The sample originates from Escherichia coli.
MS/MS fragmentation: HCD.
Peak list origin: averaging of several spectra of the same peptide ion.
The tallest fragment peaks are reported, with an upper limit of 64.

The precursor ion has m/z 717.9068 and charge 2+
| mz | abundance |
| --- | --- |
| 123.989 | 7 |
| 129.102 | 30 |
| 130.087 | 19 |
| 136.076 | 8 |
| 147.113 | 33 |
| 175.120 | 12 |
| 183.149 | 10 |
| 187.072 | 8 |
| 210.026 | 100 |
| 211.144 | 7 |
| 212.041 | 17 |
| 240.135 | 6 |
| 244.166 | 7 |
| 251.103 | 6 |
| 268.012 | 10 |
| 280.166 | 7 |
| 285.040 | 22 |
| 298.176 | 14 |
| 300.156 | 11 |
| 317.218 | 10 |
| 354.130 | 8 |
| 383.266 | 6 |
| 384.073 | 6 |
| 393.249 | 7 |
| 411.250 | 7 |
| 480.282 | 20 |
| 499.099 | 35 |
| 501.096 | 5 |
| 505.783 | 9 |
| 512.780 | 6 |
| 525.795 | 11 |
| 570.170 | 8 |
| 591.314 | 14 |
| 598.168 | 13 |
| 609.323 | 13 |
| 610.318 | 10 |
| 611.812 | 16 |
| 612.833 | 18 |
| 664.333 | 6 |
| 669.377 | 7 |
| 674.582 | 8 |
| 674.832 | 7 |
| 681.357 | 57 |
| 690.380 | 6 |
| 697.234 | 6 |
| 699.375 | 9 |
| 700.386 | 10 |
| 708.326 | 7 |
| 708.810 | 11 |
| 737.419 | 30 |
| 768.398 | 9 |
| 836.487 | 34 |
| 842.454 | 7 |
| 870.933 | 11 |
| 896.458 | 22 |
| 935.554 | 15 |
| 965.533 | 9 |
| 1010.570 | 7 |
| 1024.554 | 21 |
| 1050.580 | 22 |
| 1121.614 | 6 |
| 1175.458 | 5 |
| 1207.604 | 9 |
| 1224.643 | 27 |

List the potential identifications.
PLSIKQEEVHVR
Probability correct: 99%

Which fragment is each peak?
y10 1224.64 | y7 896.46 | b9 1024.55 | y10(2+) 612.83 | b3 298.18 | y1 175.12 | a2 183.15 | y10-NH3 1207.60 | y6 768.40 | b4 411.25 | b2 211.14 | y11(2+) 669.38 | b3-H2O 280.17 | b4-H2O 393.25 | b9(2+) 512.78 | a4 383.27